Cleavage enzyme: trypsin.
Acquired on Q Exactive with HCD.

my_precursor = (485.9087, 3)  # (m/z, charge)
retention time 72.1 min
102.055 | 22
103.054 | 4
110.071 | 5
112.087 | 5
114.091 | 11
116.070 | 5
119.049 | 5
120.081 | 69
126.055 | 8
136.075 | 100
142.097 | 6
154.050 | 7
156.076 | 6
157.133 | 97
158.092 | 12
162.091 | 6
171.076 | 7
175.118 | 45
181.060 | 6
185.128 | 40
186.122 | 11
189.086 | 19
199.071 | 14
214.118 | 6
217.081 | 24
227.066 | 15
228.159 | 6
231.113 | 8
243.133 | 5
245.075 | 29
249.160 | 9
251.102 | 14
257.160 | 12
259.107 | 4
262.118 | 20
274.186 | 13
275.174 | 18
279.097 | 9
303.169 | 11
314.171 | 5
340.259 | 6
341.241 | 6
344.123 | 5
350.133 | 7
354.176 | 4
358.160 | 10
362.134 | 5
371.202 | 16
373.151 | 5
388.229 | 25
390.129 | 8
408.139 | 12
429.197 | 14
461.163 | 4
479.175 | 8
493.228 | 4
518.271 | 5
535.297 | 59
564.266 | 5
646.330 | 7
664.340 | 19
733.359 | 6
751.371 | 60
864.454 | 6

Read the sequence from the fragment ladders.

The uncharged mass of the precursor at m/z 485.9087 (3+) is 1454.704 Da.

With water plus a proton (19.018) as the starting point, the y ladder from the C-terminus reads:
y1 175.118: +156.100 = R
y2 274.186: +99.068 = V
y3 388.229: +114.043 = N
y4 535.297: +147.068 = F
y5 664.340: +129.043 = E
y6 751.371: +87.031 = S
y7 864.454: +113.083 = L/I
Delta (MH+ - last y): 591.26 = residues not identified by this step

The b ions, taken from the N-terminus, build up from a proton (1.007):
b2 185.128: +184.121 = a gap that fits A + L/I (order open)
b3 314.171: +129.043 = E
b4 429.197: +115.026 = D

b 429.197 plus y 864.454 differs from the neutral mass plus two protons by 163.07 = Y

Combined: {184.121}EDYLSEFNVR. These steps give only the mass of each gap. Leu and Ile weigh the same, so both are written L.

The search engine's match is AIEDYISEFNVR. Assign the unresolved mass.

Gap 184.121 -> AI (184.121)
Its calculated mass is 1454.704 Da, and the precursor gives 1454.704.

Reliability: 0.99
Assigned peaks: 102.055 -> immonium E; 112.087 -> immonium R-NH3; 120.081 -> immonium F; 136.075 -> immonium Y; 157.133 -> a2; 158.092 -> y1-NH3; 175.118 -> y1; 185.128 -> b2; 186.122 -> int(NV-CO); 189.086 -> int(SE-CO); 199.071 -> int(SE-H2O); 214.118 -> int(NV); 217.081 -> int(SE); 227.066 -> int(ED-H2O); 243.133 -> int(IE); 245.075 -> int(ED); 251.102 -> int(DY-CO); 257.160 -> y2-NH3; 262.118 -> int(FN); 274.186 -> y2; 279.097 -> int(DY); 314.171 -> b3; 358.160 -> int(IED); 371.202 -> y3-NH3; 388.229 -> y3; 390.129 -> int(EDY-H2O); 408.139 -> int(EDY); 429.197 -> b4; 493.228 -> int(YISE); 518.271 -> y4-NH3; 535.297 -> y4; 646.330 -> y5-H2O; 664.340 -> y5; 733.359 -> y6-H2O; 751.371 -> y6; 864.454 -> y7